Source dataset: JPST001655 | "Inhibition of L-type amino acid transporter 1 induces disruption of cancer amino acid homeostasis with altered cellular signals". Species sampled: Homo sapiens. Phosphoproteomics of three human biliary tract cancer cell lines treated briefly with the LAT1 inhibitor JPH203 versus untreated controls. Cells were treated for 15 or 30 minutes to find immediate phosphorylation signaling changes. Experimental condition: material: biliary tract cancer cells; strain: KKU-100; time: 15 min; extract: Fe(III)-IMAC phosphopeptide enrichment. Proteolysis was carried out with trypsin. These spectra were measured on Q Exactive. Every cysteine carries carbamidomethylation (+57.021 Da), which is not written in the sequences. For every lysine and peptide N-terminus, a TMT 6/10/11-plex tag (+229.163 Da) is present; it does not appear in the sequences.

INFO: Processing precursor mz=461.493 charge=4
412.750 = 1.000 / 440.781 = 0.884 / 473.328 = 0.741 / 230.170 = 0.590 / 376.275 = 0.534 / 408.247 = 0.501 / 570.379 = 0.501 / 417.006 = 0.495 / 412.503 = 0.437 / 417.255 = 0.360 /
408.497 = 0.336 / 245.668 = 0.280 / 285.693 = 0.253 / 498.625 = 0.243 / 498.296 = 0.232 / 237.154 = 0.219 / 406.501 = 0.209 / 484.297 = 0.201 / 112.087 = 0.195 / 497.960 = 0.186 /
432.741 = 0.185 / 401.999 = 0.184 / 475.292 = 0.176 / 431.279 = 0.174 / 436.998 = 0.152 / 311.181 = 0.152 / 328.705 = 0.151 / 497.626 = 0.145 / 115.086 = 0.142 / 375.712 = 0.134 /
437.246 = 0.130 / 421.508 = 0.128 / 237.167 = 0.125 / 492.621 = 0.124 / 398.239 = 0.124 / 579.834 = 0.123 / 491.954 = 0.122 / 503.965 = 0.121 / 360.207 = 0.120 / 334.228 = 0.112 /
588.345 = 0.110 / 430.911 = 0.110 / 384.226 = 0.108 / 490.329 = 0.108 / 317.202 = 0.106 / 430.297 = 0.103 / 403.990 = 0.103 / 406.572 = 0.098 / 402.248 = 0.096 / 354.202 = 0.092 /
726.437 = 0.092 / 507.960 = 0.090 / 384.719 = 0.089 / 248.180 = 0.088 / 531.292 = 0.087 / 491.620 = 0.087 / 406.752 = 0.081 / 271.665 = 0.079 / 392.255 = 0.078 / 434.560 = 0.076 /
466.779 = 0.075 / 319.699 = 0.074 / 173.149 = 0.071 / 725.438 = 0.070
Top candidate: SRS(+79.97)RS(+79.97)PGRPPK - strong, 95%
Matched intensity: 37% | Backbone bonds with an ion: 7 of 10 | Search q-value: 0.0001 | Residues whose order the peaks leave open: S3-S5, G7-R8
Annotated peaks: y6^2 (440.781), y2 (473.328), cleaved tag (230.170), y1 (376.275), y3 (570.379), y3^2 (285.693), b2^2 (237.154), imm(R-NH3) (112.087), y7-H3PO4^2 (475.292), precursor-H3PO4^4 (436.998), internal PGR (311.181), precursor-H3PO4^4 iso1 (437.246), y2^2 (237.167), b1 (317.202), b3-H3PO4^2 (271.665), y5^2 (392.255)